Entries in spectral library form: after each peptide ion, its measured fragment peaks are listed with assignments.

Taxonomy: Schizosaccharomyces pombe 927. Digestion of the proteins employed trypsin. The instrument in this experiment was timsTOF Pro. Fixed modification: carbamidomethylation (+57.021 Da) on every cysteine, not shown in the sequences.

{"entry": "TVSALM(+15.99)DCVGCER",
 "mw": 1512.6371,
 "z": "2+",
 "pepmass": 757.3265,
 "Mz": [317.139, 341.180, 419.195, 454.265, 500.256, 521.209, 522.696, 579.235, 579.783, 582.256, 607.258, 614.253, 620.278, 626.285, 631.332, 638.817, 657.252, 657.268, 693.817, 703.640, 706.799, 734.338, 740.350, 765.322, 780.314, 895.337, 896.375, 979.378, 1042.374, 1091.456, 1092.475, 1155.469, 1295.508, 1313.536, 1315.523, 1431.633, 1449.649, 1470.665, 1495.629, 1513.646],
 "rel_int": [0.09, 0.14, 0.32, 0.15, 0.12, 1.00, 0.17, 0.18, 0.12, 0.10, 0.10, 0.10, 0.34, 0.12, 0.11, 0.11, 0.13, 0.63, 0.14, 0.09, 0.17, 0.11, 0.12, 0.11, 0.35, 0.74, 0.12, 0.18, 0.99, 0.12, 0.11, 0.25, 0.12, 0.18, 0.16, 0.16, 0.23, 0.17, 0.37, 0.65],
 "annotation": ["", "b4-18", "internal-SALM(+15.99)", "b5-18", "", "y4", "", "", "", "", "", "", "y5", "", "", "", "", "y11^2", "", "", "y12^2", "b7", "", "", "y6", "y7", "", "", "y8", "y9-64", "", "y9", "y11-18", "y11", "", "", "", "", "", "p"]}
Certainty: almost certain